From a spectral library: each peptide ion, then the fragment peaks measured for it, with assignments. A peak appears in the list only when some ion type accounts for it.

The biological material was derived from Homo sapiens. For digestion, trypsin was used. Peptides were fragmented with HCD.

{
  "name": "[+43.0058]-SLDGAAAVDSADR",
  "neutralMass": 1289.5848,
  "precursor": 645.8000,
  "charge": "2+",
  "masses": [175.119, 226.118, 242.149, 244.092, 244.130, 286.140, 416.175, 448.217, 487.212, 558.251, 563.243, 662.311, 733.346, 804.383, 875.413, 932.451, 1047.466],
  "heights": [41, 12, 19, 37, 14, 20, 41, 16, 19, 16, 19, 42, 77, 100, 22, 54, 20],
  "label": ["y1", "b2-H2O", "int. AAV", "int. DGA", "b2", "int. LDG", "b4", "y4", "b5", "b6", "y5", "y6", "y7", "y8", "y9", "y10", "y11"]
}
Assignment confidence: 0.99